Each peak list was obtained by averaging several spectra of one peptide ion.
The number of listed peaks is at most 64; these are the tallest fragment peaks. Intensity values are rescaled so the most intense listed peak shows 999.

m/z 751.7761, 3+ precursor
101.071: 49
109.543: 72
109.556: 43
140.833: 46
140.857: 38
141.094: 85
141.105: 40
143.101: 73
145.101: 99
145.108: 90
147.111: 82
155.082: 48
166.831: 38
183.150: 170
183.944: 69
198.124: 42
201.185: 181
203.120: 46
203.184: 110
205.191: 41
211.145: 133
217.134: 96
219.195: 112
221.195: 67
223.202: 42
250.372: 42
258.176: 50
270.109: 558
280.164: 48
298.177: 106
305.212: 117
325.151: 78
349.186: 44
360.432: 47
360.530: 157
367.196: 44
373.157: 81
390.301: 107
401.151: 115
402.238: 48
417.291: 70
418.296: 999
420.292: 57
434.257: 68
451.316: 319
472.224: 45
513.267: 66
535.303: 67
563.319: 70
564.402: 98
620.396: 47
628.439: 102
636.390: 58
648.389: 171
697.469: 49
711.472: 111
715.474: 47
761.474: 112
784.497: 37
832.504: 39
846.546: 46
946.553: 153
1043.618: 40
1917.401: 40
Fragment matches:
451.316 y1 +K[iTRAQ8plex]
564.402 y2 +I
711.472 y3 +F
418.296 b1 +[iTRAQ8plex]-I
628.439 b3 +PL
715.474 b4 +S
1043.618 b7 +SQL
697.469 b4-18
784.497 b5-18
390.301 a1
270.109 int. PGD
280.164 int. PLS-18
298.177 int. PLS
401.151 int. PGDM
513.267 int. PLSSQ
101.071 Q immonium
305.212 whole tag
Ranked matches:
1) [iTRAQ8plex]-IPLSSQLPGDMVFIK[iTRAQ8plex]: 99%
PTMs: an iTRAQ 8-plex tag on the N-terminus and an iTRAQ 8-plex tag on K15; Theoretical neutral mass: 2252.3064 Da; Matched intensity: 46%; Backbone bonds with an ion: 7 of 14; Protein match: Photosystem II stability/assembly factor HCF136, chloroplastic (HCF136, O82660); Residues whose order the peaks leave open: P2-L3, S5-L7, P8-V12

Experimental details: The sample derives from Arabidopsis thaliana. Fragmentation was done with HCD.